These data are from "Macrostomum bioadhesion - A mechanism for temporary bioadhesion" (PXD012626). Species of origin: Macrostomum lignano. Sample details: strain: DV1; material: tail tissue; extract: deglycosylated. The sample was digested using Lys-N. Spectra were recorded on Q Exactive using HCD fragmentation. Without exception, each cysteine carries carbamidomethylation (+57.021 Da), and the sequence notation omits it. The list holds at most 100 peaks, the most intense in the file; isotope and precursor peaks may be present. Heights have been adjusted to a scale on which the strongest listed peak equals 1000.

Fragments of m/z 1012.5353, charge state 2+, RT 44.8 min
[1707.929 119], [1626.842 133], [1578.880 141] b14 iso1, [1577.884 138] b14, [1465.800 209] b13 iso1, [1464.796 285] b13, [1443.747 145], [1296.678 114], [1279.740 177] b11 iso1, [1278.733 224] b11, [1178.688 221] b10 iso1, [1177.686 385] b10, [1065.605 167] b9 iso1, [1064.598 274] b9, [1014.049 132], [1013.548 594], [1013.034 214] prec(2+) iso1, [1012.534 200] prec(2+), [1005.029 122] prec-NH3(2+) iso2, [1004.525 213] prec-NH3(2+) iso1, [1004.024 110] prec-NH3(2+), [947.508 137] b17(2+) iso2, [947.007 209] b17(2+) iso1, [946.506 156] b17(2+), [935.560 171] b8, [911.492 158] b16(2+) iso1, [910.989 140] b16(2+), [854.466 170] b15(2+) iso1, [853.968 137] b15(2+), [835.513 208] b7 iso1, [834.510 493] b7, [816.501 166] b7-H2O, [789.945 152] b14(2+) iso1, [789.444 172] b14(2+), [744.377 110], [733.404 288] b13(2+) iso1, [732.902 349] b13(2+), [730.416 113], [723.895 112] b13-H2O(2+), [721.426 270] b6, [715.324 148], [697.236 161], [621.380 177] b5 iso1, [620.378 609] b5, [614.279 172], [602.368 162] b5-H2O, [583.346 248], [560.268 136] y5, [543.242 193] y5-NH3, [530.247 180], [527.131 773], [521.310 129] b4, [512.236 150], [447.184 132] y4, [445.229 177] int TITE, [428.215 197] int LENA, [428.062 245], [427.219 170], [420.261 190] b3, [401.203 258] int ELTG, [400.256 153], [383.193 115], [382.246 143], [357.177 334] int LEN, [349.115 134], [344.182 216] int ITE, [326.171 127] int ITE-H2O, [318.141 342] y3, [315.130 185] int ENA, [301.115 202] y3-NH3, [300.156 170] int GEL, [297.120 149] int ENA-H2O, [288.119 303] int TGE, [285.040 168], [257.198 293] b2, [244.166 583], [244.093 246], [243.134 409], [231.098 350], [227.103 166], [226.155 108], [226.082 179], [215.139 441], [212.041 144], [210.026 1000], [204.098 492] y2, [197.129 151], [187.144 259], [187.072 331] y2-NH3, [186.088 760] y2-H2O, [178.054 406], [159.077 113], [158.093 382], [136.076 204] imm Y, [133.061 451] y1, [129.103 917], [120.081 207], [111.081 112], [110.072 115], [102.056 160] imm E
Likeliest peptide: KKYTVTITELTGELENAN
Confidence: high, 99%
Elemental formula: C88H146N22O32
Calculated monoisotopic mass: 2023.0474 Da
Precursor mass error: +4.3 ppm
Share of listed intensity explained: 56%
Bonds covered: 15 of 17
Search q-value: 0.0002
Residues whose order the peaks leave open: G12-E13